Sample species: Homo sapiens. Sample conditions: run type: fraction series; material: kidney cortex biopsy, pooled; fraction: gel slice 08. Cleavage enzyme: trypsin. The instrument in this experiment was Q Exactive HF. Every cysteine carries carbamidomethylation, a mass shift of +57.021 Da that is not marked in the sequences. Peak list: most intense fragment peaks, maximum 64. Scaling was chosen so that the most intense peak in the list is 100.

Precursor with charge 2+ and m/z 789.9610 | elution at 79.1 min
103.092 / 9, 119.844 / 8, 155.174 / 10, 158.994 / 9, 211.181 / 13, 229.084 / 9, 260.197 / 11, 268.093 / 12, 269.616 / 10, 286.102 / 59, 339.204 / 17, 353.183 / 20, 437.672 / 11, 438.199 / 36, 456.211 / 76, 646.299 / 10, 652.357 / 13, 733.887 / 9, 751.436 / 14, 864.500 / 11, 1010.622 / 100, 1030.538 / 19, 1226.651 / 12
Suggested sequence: [+42.0106]-ADGLGIPQLLEAVLK - 0.40
Observed mass: 1577.907 Da
Assignments: 229.08: b2, 260.20: y2, 268.09: b3-H2O, 286.10: b3, 339.20: int. IPQ, 438.20: b5-H2O, 456.21: b5, 1010.62: y9